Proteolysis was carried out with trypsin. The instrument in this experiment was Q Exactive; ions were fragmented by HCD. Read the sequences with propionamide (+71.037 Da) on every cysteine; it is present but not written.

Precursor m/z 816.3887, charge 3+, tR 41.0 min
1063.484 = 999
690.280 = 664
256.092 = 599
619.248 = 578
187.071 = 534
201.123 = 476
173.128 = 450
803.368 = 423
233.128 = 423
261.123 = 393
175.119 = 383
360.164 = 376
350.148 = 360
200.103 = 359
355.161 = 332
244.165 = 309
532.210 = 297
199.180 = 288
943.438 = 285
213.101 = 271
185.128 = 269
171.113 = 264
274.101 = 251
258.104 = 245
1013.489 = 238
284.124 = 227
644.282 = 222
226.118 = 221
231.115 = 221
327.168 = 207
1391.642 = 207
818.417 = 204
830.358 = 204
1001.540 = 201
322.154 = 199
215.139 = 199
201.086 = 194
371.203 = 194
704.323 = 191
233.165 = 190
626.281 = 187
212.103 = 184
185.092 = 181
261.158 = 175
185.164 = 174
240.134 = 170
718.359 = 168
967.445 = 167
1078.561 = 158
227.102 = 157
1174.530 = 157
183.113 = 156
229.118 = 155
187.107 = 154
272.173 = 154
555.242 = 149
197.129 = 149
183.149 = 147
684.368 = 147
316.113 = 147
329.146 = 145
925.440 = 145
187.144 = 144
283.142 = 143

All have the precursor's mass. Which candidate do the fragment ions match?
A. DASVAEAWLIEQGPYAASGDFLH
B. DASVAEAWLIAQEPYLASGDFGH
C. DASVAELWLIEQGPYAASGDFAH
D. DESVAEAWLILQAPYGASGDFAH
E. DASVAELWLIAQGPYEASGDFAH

The peptide is DASVAEAWLIAQEPYLASGDFGH (B). The b and y ion matches total 6 for A, 13 for B, 2 for C, 0 for D and 2 for E.

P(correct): 0.99
Annotated peaks: 171.113 int. VA, 185.128 int. IA, 187.071 b2, 187.107 int. SV, 200.103 int. AQ, 201.086 int. AE, 213.101 y2, 227.102 int. EP, 233.128 int. PY-CO, 256.092 b3-H2O, 261.123 int. PY, 274.101 b3, 329.146 int. AQE, 355.161 b4-H2O, 360.164 y3, 371.203 int. AWL, 532.210 y5, 555.242 b6-H2O, 619.248 y6, 626.281 b7-H2O, 644.282 b7, 690.280 y7, 803.368 y8, 830.358 b8, 925.440 b9-H2O, 943.438 b9, 1063.484 y10, 1174.530 y11-H2O, 1391.642 y13